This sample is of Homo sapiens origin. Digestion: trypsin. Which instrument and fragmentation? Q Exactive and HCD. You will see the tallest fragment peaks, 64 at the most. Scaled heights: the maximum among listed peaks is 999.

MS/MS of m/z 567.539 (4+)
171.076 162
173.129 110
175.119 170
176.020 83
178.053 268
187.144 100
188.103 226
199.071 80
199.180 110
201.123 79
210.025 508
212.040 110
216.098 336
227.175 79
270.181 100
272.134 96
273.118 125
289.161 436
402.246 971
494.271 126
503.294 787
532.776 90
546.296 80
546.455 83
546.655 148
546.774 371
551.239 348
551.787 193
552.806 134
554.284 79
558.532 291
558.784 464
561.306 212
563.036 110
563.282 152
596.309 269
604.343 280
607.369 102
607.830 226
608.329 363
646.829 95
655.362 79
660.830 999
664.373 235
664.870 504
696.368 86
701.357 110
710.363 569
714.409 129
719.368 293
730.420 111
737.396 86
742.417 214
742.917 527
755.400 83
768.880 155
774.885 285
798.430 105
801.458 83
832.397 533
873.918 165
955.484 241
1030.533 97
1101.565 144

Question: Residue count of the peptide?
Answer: 19 residues long.

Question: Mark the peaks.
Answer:
| m/z | ion |
|---|---|
| 175.12 | y1 +R |
| 289.16 | y2 +N |
| 402.25 | y3 +L |
| 503.29 | y4 +T |
| 604.34 | y5 +T |
| 719.37 | y6 +D |
| 755.40 | b6 |
| 955.48 | b8 +AE |
| 546.77 | b9^2 +H |
| 596.31 | b10^2 +V |
| 660.83 | b11^2 +E |
| 710.36 | b12^2 +V |
| 774.89 | b13^2 +E |
| 832.40 | b14^2 +D |
| 272.13 | y2-NH3 |
| 701.36 | y6-H2O |
| 737.40 | b6-H2O |
| 873.92 | b15-H2O^2 |
| 563.04 | prec-H2O^4 |
| 563.28 | prec-NH3^4 |

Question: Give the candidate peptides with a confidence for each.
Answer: LQRDLEAEHVEVEDTTLNR
Confidence: 99%
Alternative assignments: none close
Likely co-fragmented peptide: NTGVILANDANAERLK, charge 3, m/z 566.98; its peaks: b2 216.10, b3 273.12, y6 730.42, y7 801.46, y9 1030.53, y10 1101.57